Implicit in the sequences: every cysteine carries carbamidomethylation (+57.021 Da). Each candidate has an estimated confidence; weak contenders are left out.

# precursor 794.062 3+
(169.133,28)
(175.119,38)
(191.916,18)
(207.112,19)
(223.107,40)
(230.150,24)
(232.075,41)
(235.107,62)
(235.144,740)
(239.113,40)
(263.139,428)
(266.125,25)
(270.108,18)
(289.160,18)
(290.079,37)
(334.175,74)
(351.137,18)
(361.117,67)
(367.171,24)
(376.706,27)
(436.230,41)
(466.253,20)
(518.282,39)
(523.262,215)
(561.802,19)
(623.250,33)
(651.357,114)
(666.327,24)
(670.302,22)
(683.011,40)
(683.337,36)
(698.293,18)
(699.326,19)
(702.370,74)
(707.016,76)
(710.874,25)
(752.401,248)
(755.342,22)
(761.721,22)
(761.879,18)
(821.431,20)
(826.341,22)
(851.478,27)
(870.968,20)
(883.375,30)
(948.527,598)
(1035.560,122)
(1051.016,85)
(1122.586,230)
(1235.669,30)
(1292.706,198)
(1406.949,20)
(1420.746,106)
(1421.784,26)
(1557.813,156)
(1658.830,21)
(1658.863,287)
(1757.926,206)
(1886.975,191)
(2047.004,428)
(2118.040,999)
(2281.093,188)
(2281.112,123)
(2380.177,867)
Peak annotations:
y1 +R: 175.119
y2 +N: 289.160
y3 +F: 436.230
y4 +S: 523.262
y5 +K: 651.357
y6 +T: 752.401
y6²⁺: 376.706
y7 +V: 851.478
y8 +P: 948.527
y9 +S: 1035.560
y9²⁺: 518.282
y10 +S: 1122.586
y10²⁺: 561.802
y11 +L: 1235.669
y12 +G: 1292.706
y13 +Q: 1420.746
y13²⁺: 710.874
y14 +H: 1557.813
y15 +T: 1658.863
y16 +V: 1757.926
y17 +E: 1886.975
y18 +C: 2047.004
y19 +A: 2118.040
y20 +Y: 2281.112
b2 +VY: 263.139
b3 +A: 334.175
b5 +CE: 623.250
y8-NH3²⁺: 466.253
y13-NH3²⁺: 702.370
y19-NH3²⁺: 1051.016
a2: 235.144
prec: 2380.177
internal-YA-CO: 207.112
internal-TK: 230.150
internal-AC: 232.075
internal-YA: 235.107
internal-TH: 239.113
internal-HQ: 266.125
internal-CE: 290.079
internal-ACE: 361.117
internal-THQ: 367.171
Match: VYACEVTHQGLSSPVTKSFNR (0.99)
Modifications: only the fixed ones
Share of listed intensity explained: 90%
Bond coverage: 20 of 20
Observed mass: 2379.164 Da
Residues the ladder does not order: none

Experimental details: Sample origin: Homo sapiens. Sample details: material: cerebrospinal fluid. Protease used: trypsin. The spectra were recorded on Q Exactive. Processing: isotope clusters collapsed and converted to charge 1; other peaks left as measured.